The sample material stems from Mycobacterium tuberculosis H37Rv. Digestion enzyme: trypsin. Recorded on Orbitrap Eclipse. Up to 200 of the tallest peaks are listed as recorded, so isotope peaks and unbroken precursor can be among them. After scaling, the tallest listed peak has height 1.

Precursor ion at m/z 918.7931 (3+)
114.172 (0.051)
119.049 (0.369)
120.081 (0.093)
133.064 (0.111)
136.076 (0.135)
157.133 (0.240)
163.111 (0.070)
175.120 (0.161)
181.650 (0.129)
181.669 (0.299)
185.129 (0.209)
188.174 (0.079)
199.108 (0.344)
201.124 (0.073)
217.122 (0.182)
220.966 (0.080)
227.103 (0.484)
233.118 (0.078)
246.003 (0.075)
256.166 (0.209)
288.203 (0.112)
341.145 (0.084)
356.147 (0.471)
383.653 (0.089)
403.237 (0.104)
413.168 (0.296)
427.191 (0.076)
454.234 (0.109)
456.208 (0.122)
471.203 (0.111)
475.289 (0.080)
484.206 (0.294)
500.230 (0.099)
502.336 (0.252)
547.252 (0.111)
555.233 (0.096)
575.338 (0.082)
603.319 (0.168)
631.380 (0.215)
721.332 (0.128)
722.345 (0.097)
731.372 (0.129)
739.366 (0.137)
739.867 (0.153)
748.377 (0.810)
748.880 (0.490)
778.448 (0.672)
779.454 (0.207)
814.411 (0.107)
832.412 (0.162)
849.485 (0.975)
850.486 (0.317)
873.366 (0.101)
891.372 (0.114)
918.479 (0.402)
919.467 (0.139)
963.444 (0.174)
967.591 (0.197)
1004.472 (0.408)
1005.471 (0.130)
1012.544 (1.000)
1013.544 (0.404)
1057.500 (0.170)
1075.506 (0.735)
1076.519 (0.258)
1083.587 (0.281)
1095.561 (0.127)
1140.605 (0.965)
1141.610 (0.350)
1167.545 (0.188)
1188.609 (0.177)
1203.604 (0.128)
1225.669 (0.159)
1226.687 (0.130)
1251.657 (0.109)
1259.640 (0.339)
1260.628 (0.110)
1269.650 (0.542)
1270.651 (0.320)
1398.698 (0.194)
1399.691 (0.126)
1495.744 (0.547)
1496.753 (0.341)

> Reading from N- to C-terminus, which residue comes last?
That is arginine (R).

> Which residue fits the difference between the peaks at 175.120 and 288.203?
The match is leucine or isoleucine (L/I): gap 113.083, residue mass 113.084.

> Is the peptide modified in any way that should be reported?
The answer is no.

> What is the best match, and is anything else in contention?
- AIAFAEQTGDAIAPEEGAYAFETLLR [confident]

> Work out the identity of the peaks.
| m/z | ion |
|---|---|
| 1012.54 | y8 |
| 849.49 | y7 |
| 1140.61 | y10 |
| 748.38 | y13++ |
| 1075.51 | b11 |
| 778.45 | y6 |
| 1495.74 | y13 |
| 1269.65 | y11 |
| 748.88 | y13++ isotope |
| 227.10 | internal PE |
| 356.15 | internal PEE |
| 1004.47 | b10 |
| 1013.54 | y8 isotope |
| 1141.61 | y10 isotope |
| 199.11 | internal PE-CO |
| 1496.75 | y13 isotope |
| 1259.64 | b13 |
| 1270.65 | y11 isotope |
| 850.49 | y7 isotope |
| 413.17 | internal PEEG |
| 484.21 | internal PEEGA |
| 1083.59 | y9 |
| 1076.52 | b11 isotope |
| 502.34 | y4 |
| 157.13 | a2 |
| 631.38 | y5 |
| 185.13 | b2 |
| 256.17 | b3 |
| 779.45 | y6 isotope |
| 1398.70 | y12 |
| 1188.61 | b12 |
| 1057.50 | b11-H2O |
| 603.32 | b6 |
| 832.41 | b8 |
| 175.12 | y1 |
| 739.87 | y13-NH3++ |
| 739.37 | y13-H2O++ |
| 136.08 | imm Y |
| 1005.47 | b10 isotope |
| 731.37 | b7 |
| 1399.69 | y12 isotope |
| 288.20 | y2 |
| 1251.66 | y11-H2O |
| 814.41 | b8-H2O |
| 403.24 | b4 |
| 120.08 | imm F |

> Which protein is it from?
Mycocerosic acid synthase-like polyketide synthase (pks5, O53901), residues 1947 to 1972.